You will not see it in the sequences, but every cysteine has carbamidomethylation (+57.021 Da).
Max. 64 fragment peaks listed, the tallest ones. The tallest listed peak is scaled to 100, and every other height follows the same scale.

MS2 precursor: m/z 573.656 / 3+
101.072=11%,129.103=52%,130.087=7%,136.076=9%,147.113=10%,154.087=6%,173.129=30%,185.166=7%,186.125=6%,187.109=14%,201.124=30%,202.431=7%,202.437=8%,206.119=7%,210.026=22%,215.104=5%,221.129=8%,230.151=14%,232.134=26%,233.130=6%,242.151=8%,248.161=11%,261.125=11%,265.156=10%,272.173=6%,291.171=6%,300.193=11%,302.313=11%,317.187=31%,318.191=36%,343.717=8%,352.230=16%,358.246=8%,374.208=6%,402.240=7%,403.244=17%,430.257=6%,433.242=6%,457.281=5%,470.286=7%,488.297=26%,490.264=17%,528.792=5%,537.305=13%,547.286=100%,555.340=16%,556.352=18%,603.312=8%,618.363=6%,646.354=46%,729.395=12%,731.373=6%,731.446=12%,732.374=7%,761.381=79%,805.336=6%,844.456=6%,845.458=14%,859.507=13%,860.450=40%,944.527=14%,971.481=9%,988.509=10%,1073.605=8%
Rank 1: KTKPYIQVDVGGGQTK (firm, 99%)
Mods: none; Calculated monoisotopic mass: 1717.9363 Da; Share of listed intensity explained: 54%; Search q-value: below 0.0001; Measured neutral mass: 1717.946 Da; Stretches of unproven order: K1-T2, P4-Y5, G13-Q14
Explained peaks: 101.072 [immonium Q]; 129.103 [y1-H2O]; 130.087 [y1-NH3]; 136.076 [immonium Y]; 147.113 [y1]; 187.109 [internal-VD-CO]; 215.104 [internal-VD]; 230.151 [b2]; 233.130 [internal-PY-CO]; 242.151 [internal-IQ]; 248.161 [y2]; 261.125 [internal-PY]; 358.246 [b3]; 374.208 [internal-PYI]; 430.257 [b7++]; 433.242 [y4]; 490.264 [y5]; 528.792 [b9-NH3++]; 537.305 [b9++]; 547.286 [y6]; 618.363 [b5]; 646.354 [y7]; 731.446 [b6]; 761.381 [y8]; 859.507 [b7]; 860.450 [y9]; 971.481 [y10-NH3]; 988.509 [y10]; 1073.605 [b9]

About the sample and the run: This one is from Bos taurus. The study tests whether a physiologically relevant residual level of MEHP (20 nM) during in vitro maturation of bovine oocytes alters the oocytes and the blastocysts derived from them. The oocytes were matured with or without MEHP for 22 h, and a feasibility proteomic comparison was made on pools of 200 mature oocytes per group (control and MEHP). Sample conditions: material: in vitro matured oocytes (pool of 200). Proteins were digested with trypsin. What were the spectra measured on? Q Exactive.